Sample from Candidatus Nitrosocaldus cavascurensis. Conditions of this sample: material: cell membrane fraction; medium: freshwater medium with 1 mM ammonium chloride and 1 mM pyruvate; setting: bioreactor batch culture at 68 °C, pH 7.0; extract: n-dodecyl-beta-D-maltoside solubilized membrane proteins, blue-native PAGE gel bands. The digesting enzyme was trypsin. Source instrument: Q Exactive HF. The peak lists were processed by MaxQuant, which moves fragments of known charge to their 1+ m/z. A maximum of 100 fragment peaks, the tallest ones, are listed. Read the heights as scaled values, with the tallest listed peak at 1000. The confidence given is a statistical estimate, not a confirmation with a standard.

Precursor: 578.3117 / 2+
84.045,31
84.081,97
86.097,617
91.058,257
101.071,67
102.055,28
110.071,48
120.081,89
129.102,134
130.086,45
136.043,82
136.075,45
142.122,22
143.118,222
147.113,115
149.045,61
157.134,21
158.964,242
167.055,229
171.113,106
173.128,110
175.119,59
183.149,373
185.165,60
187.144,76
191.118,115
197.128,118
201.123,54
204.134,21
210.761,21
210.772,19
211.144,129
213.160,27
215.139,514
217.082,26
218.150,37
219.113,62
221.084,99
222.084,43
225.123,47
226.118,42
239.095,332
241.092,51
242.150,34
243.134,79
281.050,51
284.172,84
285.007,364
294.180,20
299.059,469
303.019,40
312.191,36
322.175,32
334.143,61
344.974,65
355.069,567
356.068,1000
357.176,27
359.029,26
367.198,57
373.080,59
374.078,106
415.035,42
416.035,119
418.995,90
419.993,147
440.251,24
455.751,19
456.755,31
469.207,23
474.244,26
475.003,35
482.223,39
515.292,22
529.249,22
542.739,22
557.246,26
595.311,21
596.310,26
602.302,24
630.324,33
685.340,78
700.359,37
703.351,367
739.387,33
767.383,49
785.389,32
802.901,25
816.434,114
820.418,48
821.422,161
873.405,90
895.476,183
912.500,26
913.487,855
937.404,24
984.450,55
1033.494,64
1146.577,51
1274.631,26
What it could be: {"ELPITQW(kyn)HK": "90%"}
Formula: C53H82N14O15; Error: +0.4 ppm; Intensity explained: 33%; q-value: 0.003; Observed mass: 1154.609 Da; Residues whose order the peaks leave open: E1-L2
Fragment assignments:
147.113  y1
284.172  y2
474.244  y3
602.302  y4
703.351  y5
816.434  y6
913.487  y7
243.134  b2
129.102  y1-H2O
130.086  y1-NH3
685.340  y5-H2O
895.476  y7-H2O
225.123  b2-H2O
322.175  b3-H2O
102.055  a1
215.139  a2
312.191  a3
440.251  PITQ internal
557.246  TQW(kyn)H internal
630.324  PITQW(kyn) internal
767.383  PITQW(kyn)H internal
84.045  immonium E-H2O
84.081  immonium K-NH3
86.097  immonium L/I
101.071  immonium Q
110.071  immonium H